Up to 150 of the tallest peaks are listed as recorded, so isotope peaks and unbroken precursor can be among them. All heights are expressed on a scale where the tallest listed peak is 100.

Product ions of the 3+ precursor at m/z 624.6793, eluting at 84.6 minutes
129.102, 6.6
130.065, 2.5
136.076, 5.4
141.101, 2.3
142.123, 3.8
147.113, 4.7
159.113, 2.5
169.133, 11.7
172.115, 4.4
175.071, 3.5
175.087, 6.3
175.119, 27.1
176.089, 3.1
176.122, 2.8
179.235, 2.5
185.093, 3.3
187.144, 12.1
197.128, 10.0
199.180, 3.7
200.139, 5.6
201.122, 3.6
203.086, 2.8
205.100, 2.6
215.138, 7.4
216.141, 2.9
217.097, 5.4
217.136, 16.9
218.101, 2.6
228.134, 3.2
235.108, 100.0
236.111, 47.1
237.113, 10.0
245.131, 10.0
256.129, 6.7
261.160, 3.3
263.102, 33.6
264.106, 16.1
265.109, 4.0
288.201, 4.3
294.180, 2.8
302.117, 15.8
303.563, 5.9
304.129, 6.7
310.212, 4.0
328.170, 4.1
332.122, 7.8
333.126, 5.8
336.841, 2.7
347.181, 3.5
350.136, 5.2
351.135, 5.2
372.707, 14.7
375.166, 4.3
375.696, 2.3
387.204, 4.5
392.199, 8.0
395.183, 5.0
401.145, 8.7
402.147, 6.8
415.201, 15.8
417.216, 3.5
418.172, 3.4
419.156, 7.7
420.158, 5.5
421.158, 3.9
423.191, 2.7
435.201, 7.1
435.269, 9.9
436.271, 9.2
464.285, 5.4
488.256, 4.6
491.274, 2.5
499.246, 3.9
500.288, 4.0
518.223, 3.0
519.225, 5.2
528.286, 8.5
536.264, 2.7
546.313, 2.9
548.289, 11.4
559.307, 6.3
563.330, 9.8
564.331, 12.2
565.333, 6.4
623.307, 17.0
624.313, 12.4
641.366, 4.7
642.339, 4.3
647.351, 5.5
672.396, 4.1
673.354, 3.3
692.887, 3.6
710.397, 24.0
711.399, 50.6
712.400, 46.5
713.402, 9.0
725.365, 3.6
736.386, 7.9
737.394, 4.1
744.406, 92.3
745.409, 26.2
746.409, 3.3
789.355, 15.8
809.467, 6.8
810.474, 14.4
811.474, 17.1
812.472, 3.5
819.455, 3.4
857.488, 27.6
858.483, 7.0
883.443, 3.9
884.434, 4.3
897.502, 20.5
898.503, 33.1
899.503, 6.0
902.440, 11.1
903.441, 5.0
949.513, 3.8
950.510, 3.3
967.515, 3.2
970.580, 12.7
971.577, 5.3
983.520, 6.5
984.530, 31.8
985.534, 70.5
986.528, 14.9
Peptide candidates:
1) ITMAAPGM[Oxidation]ILLPVLMER (99%)
Mods: oxidation on M8
Bond coverage: 11 of 16
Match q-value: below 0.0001
From protein: Sideroflexin-2 (SFXN2, Q5EA43)
Species: Bos taurus
Measured neutral mass: 1871.016 Da
Labelled peaks:
175.119,y1
435.201,y3
548.289,y4
647.351,y5
744.406,y6
372.707,y6^2
857.488,y7
970.580,y8
692.887,y12^2
215.138,b2
417.216,b4
488.256,b5
789.355,b8
902.440,b9
418.172,y3-NH3
197.128,b2-H2O
328.170,b3-H2O
725.365,b8-CH4SO
884.434,b9-H2O
187.144,a2
302.117,internal PGM[Oxidation]
304.129,internal TMA
310.212,internal LPV
375.166,internal TMAA
415.201,internal PGM[Oxidation]I
528.286,internal PGM[Oxidation]IL
641.366,internal PGM[Oxidation]ILL
176.122,y1 13C
216.141,b2 13C
745.409,y6 13C
746.409,y6 13C2
903.441,b9 13C
971.577,y8 13C

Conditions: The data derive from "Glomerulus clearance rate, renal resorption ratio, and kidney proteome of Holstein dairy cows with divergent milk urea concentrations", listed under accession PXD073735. Sample from Bos taurus. Experimental condition: strain: German Holstein; material: kidney cortex and medulla; medium: total mixed ration, 15% crude protein. Digestion of the proteins employed trypsin. The mass spectrometer was Q Exactive HF.